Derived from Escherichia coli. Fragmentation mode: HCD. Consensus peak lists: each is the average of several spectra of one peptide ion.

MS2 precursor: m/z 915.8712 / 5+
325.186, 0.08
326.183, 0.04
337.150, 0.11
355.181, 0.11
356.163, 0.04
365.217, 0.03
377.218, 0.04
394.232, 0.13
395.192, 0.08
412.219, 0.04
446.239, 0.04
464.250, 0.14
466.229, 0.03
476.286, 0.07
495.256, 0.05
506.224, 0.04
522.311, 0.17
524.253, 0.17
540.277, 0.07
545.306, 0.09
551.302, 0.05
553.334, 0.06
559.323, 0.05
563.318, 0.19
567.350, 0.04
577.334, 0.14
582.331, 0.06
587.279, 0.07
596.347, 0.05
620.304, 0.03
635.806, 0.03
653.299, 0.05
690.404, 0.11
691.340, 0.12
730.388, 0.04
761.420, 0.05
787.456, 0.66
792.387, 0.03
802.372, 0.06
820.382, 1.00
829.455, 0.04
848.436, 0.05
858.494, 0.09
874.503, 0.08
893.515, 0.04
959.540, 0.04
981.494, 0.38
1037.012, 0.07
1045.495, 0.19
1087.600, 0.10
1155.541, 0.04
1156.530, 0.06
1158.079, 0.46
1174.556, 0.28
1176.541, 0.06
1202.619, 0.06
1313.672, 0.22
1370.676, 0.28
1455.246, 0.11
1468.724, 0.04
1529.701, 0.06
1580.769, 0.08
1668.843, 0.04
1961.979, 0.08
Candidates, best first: {"PAPEQPAEPQQPVPTVPSVPTIPQQPGPIEHEDQTAPPAPHIR": "very likely, 90%"}
Mods: none
Theoretical neutral mass: 4574.3194 Da
Source protein: Penicillin-binding protein activator LpoB (lpoB, P0AB38)
Residues: 34-76
Taxon: Escherichia coli
Peak annotations:
- 522.31: y4
- 690.40: y6
- 787.46: y7
- 394.23: y7(2+)
- 858.49: y8
- 959.54: y9
- 1087.60: y10
- 1202.62: y11
- 1468.72: y13
- 1961.98: y18
- 981.49: y18(2+)
- 1158.08: y21(2+)
- 1313.67: y24(2+)
- 1455.25: y27(2+)
- 395.19: b4
- 620.30: b6
- 691.34: b7
- 820.38: b8
- 1045.50: b10
- 1037.01: y19-NH3(2+)
- 506.22: b5-NH3
- 802.37: b8-H2O
- 1155.54: b11-H2O
- 1156.53: b11-NH3
- 792.39: a8
- 325.19: QPV internal
- 365.22: PGPI internal